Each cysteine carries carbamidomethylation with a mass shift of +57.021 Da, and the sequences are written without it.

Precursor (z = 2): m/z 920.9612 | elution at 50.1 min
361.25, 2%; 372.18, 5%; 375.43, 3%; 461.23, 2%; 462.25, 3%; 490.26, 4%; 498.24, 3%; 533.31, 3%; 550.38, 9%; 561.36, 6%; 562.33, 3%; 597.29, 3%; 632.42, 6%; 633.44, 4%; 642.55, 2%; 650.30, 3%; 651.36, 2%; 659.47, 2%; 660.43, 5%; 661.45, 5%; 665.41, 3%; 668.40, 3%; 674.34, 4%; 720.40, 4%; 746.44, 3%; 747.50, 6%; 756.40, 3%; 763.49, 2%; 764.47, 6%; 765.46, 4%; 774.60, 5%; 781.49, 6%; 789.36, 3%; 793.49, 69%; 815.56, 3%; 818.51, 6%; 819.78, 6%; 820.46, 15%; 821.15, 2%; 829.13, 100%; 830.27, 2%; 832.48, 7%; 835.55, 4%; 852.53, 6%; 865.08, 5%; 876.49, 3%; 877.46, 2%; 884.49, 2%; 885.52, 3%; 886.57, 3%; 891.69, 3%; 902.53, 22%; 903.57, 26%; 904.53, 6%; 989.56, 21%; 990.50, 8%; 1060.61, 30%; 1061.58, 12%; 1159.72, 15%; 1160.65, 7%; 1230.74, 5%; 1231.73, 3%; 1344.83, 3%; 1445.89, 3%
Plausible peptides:
  IAPNTNAVAGNADAADVTR | firm
PTMs: none; Cleavage: one end was not made by the enzyme; Order not fixed by the main ion series: I1-A2, P3-N4, G10-N11, V17-R19
Annotated peaks:
375.43 y3
490.26 y4
561.36 y5
632.42 y6
665.41 b7-NH3
747.50 y7
763.49 b8-H2O
764.47 b8-NH3
765.46 b8-NH3 iso1
781.49 b8
818.51 y8
829.13 y17^2+
835.55 b9-NH3
852.53 b9
989.56 y10
990.50 y10 iso1
1060.61 y11
1061.58 y11 iso1
1159.72 y12
1160.65 y12 iso1
1230.74 y13
1231.73 y13 iso1
1344.83 y14
1445.89 y15

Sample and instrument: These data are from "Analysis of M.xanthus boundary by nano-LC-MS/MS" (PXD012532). Organism(s): Myxococcus xanthus DK 1622. Conditions of this sample: strain: DK1622; material: colony cells from interaction zone; medium: CTT agar (1.5%); pairing: wild type with wild type (non-boundary); genotype: wild type. Proteins were proteolysed with trypsin. Instrument used: LTQ Orbitrap Velos. Fragmentation used: CID. Fragment m/z values are accurate only to about 0.5.